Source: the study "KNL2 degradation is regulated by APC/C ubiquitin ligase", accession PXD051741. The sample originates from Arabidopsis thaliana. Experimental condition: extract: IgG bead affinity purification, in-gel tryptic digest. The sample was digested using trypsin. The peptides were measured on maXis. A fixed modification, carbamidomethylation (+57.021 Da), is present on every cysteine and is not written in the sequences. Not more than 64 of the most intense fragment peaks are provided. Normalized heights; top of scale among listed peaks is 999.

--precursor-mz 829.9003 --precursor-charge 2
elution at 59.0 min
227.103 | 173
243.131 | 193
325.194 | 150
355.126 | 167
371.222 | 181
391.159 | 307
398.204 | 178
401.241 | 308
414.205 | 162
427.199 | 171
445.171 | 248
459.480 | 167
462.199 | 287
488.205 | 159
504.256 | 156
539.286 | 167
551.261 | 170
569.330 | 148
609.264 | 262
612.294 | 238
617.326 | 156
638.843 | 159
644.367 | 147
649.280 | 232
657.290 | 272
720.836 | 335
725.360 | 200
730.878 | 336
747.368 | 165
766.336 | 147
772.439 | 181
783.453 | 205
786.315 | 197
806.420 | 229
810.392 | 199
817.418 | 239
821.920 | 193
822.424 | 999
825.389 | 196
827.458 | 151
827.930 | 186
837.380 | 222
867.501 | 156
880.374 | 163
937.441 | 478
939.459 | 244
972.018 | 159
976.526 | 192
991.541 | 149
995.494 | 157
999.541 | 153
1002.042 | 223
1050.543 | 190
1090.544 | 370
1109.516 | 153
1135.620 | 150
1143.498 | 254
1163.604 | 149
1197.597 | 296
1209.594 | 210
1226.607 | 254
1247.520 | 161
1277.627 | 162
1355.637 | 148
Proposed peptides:
1. AFNEFLDPLAHTHF (prob. 99%)
Molecular formula: C79H107N19O21 | Theoretical neutral mass: 1657.7889 Da | Error: -1.7 ppm | Explained intensity: 30% | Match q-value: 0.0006 | Cleavage: one end was not made by the enzyme | Residues whose order the peaks leave open: A1-F2, N3-E4, A10-H13
Ions assigned: 391.159: int(FNE); 445.171: b4-17; 462.199: b4; 609.264: b5; 612.294: y5; 720.836: y12^2; 725.360: y6; 747.368: b13^2; 822.424: y7; 837.380: b7; 937.441: y8; 1050.543: y9; 1197.597: y10